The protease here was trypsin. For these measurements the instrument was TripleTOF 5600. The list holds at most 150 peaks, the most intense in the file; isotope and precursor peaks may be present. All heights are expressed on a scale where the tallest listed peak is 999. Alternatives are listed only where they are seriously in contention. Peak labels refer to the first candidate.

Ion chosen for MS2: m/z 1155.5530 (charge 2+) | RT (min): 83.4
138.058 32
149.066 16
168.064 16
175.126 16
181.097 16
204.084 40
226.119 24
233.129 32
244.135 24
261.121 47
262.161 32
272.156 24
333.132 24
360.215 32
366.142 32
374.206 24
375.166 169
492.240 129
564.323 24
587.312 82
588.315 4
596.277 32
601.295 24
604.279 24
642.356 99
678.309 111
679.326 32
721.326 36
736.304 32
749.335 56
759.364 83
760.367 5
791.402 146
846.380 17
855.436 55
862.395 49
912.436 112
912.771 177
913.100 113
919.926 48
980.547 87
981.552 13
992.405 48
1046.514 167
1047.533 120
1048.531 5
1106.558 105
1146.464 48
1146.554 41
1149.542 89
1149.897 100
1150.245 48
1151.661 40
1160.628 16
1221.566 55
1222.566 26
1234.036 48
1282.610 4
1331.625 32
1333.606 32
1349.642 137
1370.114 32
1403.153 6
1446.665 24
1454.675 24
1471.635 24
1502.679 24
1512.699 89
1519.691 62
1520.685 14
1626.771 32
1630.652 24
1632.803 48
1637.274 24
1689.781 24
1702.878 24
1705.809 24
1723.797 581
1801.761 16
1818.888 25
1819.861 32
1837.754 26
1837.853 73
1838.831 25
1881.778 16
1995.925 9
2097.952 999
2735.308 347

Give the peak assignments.
int(PYN): 375.166
y4: 492.240
b5: 587.312
b5 isotope: 588.315
y5: 678.309
y6: 791.402
y14²⁺: 862.395
y9: 1106.558
prec-H2O²⁺: 1146.554
y10: 1221.566
y10 isotope: 1222.566
y11-H2O: 1331.625
b11: 1333.606
y11: 1349.642
b13-NH3: 1502.679
y12: 1512.699
b13: 1519.691
b13 isotope: 1520.685
y13: 1626.771
b14: 1632.803
y14-H2O: 1705.809
y14: 1723.797
b15: 1818.888
y15-H2O: 1819.861
y15: 1837.853
y17: 2097.952

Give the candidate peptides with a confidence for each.
#1 LVPYNPNYQDESVLWTESR: confident, 99%

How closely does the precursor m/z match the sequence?
By calculation the m/z is 1155.5555, which means an error of -2.2 ppm.